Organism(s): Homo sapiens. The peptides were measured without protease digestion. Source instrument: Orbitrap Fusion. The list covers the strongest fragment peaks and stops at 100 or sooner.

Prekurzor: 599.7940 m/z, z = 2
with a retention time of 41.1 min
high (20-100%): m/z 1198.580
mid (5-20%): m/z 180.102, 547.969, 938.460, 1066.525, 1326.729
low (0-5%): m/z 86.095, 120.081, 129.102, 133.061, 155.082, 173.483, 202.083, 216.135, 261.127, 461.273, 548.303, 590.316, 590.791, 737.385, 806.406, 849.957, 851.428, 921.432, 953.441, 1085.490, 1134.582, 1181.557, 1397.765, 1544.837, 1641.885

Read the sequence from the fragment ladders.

The precursor appears at m/z 599.7940 with charge 2+; its neutral mass is 1197.573 Da.

y series, C-terminal end first, starting from the mass of water plus a proton (19.018):
y1 133.061: +114.043 = N
y(n) 461.273: +328.212 = an unassigned stretch
y(n) 590.316: +129.043 = E
y(n) 737.385: +147.069 = F
y(n) 851.428: +114.043 = N
y(n) 938.460: +87.032 = S
y(n) 1085.490: +147.030 = M(+15.99)
Interval from the last y ion to the full peptide (MH+): 113.09 = L/I

b series, N-terminal end first, starting from the mass of a proton (1.007):
b2 261.127: +260.120 = a gap that may be L/I + M(+15.99), or P + Y (this step gives no order)
b(n) 953.441: +692.314 = an unassigned stretch
b(n) 1066.525: +113.084 = L/I
Last b ion to whole peptide (MH+, less water): 114.05 = N

The complement of y 461.273 lies 215.13 from b 953.441: a gap that may be K + S (this step gives no order)

That gives LM[Oxidation]SNFE<215.13>LN; these steps do not settle the rest. L is written for L/I.

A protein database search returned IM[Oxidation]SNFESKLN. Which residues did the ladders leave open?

215.13: SK, 215.127 by calculation
The whole peptide comes to 1197.570 Da, against 1197.573 measured.

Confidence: very high
Peak assignments: 86.095 [Imm-L/I]; 120.081 [Imm-F]; 133.061 [y(1)]; 261.127 [b(2)]; 461.273 [y(4)]; 590.316 [y(5)]; 590.791 [p-18^2]; 737.385 [y(6)]; 851.428 [y(7)]; 921.432 [y(8)-17]; 938.460 [y(8)]; 953.441 [b(8)]; 1066.525 [b(9)]; 1085.490 [y(9)]; 1198.580 [p]